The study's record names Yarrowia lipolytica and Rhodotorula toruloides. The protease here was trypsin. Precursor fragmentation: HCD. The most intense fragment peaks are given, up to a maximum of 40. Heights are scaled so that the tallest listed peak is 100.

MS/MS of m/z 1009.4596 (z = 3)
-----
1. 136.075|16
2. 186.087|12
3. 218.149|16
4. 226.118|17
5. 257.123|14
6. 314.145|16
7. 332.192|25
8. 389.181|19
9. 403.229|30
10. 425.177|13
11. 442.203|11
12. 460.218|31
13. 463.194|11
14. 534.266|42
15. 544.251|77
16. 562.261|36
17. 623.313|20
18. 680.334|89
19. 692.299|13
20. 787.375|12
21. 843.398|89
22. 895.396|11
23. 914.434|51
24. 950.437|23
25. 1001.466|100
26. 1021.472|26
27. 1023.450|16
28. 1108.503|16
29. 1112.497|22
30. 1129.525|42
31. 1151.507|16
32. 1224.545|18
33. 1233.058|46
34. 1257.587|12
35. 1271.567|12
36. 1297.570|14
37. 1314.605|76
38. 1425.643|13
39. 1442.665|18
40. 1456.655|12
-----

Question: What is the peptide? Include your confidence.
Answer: GVGAGGYPQYASYGQQQGQQSAYGGYANAK
Est. probability: 99%
Lower-ranked matches: nothing close

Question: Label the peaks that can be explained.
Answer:
1001.466,y10
843.398,y8
680.334,y7
544.251,b7-18
1314.605,y13
914.434,y9
1233.058,y23^2
534.266,a7
1129.525,y11
562.261,b7
460.218,int. PQYA
403.229,y4
1021.472,b11
332.192,y3
950.437,b10
1112.497,y11-17
623.313,y6
389.181,int. YPQ
1442.665,y14
1224.545,y23-17^2
226.118,int. PQ
136.075,immonium Y
314.145,int. GQQ
1108.503,b12
218.149,y2
1297.570,y13-17
257.123,int. QQ
1425.643,y14-17
787.375,b9
1456.655,b15
1257.587,y12
1271.567,b13
186.087,int. GQ
442.203,int. GQQQ

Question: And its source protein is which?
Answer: RNA polymerase II degradation factor 1 (Rt10032_c02g1048, A0A511K9K8, Rhodotorula toruloides), residues 858 to 887 (not unique: other genes encoding it, 1).

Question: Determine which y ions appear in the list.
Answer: y2, y3, y4, y6, y7, y8, y9, y10, y11, y12, y13, y14 and y23.

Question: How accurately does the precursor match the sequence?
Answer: The calculated m/z is 1009.4603, so the error is -0.7 ppm.